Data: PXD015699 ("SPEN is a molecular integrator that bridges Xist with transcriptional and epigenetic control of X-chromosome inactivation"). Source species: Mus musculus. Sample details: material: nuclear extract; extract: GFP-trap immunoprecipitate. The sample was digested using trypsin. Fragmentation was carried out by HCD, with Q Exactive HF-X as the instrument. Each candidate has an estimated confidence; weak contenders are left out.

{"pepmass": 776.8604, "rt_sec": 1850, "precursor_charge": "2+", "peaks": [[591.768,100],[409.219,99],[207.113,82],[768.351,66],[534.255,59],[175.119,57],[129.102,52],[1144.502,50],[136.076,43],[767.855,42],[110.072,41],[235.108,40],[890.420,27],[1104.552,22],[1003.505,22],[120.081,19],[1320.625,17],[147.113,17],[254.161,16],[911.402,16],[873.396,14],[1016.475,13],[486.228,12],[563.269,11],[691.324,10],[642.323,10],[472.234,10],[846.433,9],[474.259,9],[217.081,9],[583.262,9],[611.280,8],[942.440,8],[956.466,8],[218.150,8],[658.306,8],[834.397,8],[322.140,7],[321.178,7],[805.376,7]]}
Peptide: AALDDRYHSDFSR [99%]
Mods: none; Monoisotopic mass: 1551.7066 Da; Bonds covered: 7 of 12; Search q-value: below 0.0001; Protein's organism: Mus musculus; Observed mass: 1551.706 Da; Stretches of unproven order: A1-D4, S9-D10, F11-S12
Identified fragments:
Imm-H 110.072
Imm-F 120.081
Imm-Y 136.076
y1 175.119
y3 409.219
y8^2 534.255
y9^2 591.768
y5 611.280
b6 642.323
precursor-H2O^2 767.855
precursor-NH3^2 768.351
b7 805.376
y7 911.402
b8 942.440
b10 1144.502
Probably co-isolated: SFESKPSAHLPAGHHSEPAKPVHSQSQPNFSSYSSK (5+), giving y1 147.113, b2 235.108, y3 321.178, y6 658.306, b8 834.397, y9 1016.475